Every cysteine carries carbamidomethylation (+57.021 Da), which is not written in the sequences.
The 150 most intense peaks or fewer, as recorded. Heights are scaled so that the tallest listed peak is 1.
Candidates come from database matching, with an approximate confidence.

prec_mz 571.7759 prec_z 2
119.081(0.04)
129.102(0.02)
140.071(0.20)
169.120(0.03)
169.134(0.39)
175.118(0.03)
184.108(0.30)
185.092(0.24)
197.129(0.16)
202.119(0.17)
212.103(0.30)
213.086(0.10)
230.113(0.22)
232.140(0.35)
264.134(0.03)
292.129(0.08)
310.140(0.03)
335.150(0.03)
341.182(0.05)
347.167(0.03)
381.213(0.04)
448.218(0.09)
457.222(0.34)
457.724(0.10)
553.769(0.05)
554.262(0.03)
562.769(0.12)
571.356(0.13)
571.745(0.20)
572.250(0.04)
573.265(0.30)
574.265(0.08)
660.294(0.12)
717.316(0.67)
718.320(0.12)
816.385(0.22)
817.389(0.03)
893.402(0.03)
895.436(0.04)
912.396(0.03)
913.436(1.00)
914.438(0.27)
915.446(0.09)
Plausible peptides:
#1 QTPVGSPEDGR (99%)
Formula: C46H75N15O19 | Calculated mass: 1141.5364 Da | Mass error: +0.8 ppm | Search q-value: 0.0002 | Neutral mass: 1141.537 Da | Residues the ladder does not order: Q1-T2, S6-E8
Assigned peaks:
mz,ion
175.118,y1
232.140,y2
347.167,y3
660.294,y6
717.316,y7
816.385,y8
913.436,y9
457.222,y9^2
230.113,b2
448.218,y9-18^2
212.103,b2-18
213.086,b2-17
310.140,b3-17
893.402,b9-18
202.119,a2
562.769,prec-18^2
169.134,internal-PV-28
185.092,internal-SP
197.129,internal-PV
341.182,internal-PVGS
457.724,y9^2 M+1
718.320,y7 M+1
817.389,y8 M+1
914.438,y9 M+1
915.446,y9 M+2

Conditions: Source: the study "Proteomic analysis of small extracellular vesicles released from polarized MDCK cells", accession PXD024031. The sample comes from Canis lupus familiaris. Recorded for this sample: strain: MDCK; material: small extracellular vesicles (100,000 g pellet) from conditioned medium; medium: culture medium without fetal bovine serum. Proteins were proteolysed with trypsin. Acquisition instrument: Q Exactive.